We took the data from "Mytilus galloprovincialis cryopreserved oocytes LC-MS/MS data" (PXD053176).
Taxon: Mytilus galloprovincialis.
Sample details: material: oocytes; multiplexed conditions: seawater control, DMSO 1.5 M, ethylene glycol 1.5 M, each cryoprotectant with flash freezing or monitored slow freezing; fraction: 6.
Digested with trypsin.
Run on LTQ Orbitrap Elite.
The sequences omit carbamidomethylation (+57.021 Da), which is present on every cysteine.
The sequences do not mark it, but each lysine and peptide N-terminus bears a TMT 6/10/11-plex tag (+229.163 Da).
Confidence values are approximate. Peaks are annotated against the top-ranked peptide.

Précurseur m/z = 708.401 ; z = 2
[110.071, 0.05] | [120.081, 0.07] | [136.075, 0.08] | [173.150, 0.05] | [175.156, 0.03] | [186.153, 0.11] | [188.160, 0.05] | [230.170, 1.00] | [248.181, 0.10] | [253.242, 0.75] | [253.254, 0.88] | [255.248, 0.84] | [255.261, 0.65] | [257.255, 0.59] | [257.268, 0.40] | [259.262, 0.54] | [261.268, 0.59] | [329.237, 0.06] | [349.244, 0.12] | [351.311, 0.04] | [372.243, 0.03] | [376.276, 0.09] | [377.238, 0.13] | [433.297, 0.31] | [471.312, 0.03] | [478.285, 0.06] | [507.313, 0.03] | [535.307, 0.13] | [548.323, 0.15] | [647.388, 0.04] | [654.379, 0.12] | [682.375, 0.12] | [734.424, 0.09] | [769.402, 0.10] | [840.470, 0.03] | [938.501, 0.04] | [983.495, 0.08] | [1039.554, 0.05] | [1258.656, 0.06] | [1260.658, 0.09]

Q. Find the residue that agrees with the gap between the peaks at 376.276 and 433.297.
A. Measured gap 57.021 versus residue mass 57.021: a match to glycine (G).

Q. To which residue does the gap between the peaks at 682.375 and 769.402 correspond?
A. Observed 87.027, residue mass 87.032, matched to serine (S).

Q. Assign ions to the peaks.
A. 120.081 [imm F], 230.170 [whole tag], 349.244 [a1], 376.276 [y1], 377.238 [b1], 433.297 [y2], 478.285 [b2], 507.313 [a3], 535.307 [b3], 548.323 [y3], 647.388 [y4], 654.379 [a4], 682.375 [b4], 734.424 [y5], 769.402 [b5], 983.495 [b7], 1039.554 [y8]

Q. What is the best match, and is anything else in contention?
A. FTGFSVN[Deamidated]GK
Certainty: 99%
Runners-up: none